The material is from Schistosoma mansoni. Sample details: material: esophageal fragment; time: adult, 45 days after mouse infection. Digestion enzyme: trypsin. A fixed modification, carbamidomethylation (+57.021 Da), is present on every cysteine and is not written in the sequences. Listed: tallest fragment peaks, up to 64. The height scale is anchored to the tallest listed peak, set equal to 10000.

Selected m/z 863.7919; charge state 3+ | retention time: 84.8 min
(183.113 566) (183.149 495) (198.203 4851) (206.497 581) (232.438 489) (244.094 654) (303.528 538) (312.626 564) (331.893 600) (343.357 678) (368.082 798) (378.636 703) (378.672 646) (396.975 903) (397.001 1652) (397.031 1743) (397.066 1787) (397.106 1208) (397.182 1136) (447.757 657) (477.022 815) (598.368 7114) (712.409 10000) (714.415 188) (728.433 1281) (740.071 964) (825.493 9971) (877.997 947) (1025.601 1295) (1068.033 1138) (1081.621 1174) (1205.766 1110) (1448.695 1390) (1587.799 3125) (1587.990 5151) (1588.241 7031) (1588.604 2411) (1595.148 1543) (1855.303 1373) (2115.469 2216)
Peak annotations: y(5) 598.37, y(6) 712.41, b(7) 728.43, y(7) 825.49, y(9) 1025.60
Candidate: FGTPLLVQDVESYDSILNPVLNR
Estimated confidence: toss-up, 60%
Lower-ranked matches: something else (toss-up, 40%)
Neutral mass: 2588.354 Da